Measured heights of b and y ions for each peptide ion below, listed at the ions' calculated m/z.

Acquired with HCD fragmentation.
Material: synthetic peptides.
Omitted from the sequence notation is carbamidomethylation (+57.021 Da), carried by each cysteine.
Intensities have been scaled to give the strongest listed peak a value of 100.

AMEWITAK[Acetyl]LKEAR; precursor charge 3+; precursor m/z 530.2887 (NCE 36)
175.12 10 y1
203.08 36 b2
246.16 34 y2
332.13 10 b3
375.20 17 y3
393.75 21 y6(2+)
429.26 26 y7(2+)
479.79 74 y8(2+)
503.29 26 y4
518.21 4 b4
536.33 38 y9(2+)
616.38 38 y5
629.37 16 y10(2+)
693.89 12 y11(2+)
786.48 32 y6
857.52 49 y7
958.57 100 y8
1071.65 32 y9

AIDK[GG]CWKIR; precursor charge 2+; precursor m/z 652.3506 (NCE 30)
175.12 54 y1
185.13 19 b2
288.20 38 y2
416.30 29 y3
502.78 47 y6(2+)
542.29 8 b4
560.29 100 y7(2+)
602.38 34 y4
616.83 27 y8(2+)
762.41 66 y5
1004.55 18 y6
1016.50 7 b7
1119.57 88 y7

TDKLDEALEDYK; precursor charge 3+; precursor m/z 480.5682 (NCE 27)
147.11 16 y1
217.08 12 b2
277.63 1 y4(2+)
287.15 7 b5(2+)
310.18 85 y2
334.17 25 y5(2+)
345.18 4 b3
351.67 15 b6(2+)
369.69 4 y6(2+)
387.19 15 b7(2+)
425.20 29 y3
443.73 1 b8(2+)
458.26 8 b4
554.25 100 y4
573.29 19 b5
612.31 13 y10(2+)
667.33 81 y5
669.82 20 y11(2+)
702.33 37 b6
738.37 25 y6
773.37 49 b7
867.41 4 y7
886.45 4 b8
982.44 3 y8
1095.52 3 y9

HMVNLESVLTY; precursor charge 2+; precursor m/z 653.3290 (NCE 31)
182.08 59 y1
269.11 22 b2
283.13 100 y2
298.15 2 b5(2+)
362.68 10 b6(2+)
368.18 10 b3
396.21 8 y3
406.19 17 b7(2+)
455.73 4 b8(2+)
482.22 10 b4
512.27 4 b9(2+)
562.79 20 b10(2+)
582.31 1 y5
595.30 20 b5
724.34 27 b6
811.38 44 b7
910.45 68 b8
1023.53 33 b9
1124.58 5 b10

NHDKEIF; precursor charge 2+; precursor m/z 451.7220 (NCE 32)
166.09 100 y1
252.11 30 b2
279.17 6 y2
312.64 5 b5(2+)
367.14 13 b3
369.18 4 b6(2+)
394.70 11 y6(2+)
495.23 10 b4
624.27 21 b5
651.33 6 y5

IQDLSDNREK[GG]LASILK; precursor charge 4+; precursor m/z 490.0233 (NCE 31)
147.11 29 y1
242.15 30 b2
260.20 33 y2
357.18 24 b3
373.28 7 y3
391.24 2 y9(3+)
443.79 2 y7(2+)
460.31 39 y4
470.26 6 b4
496.61 5 y12(3+)
531.35 44 y5
534.31 3 y13(3+)
557.29 3 b5
572.65 3 y14(3+)
586.36 10 y9(2+)
615.33 7 y15(3+)
643.38 35 y10(2+)
644.43 13 y6
657.33 5 b10(2+)
700.90 31 y11(2+)
744.41 100 y12(2+)
800.95 10 y13(2+)
858.47 5 y14(2+)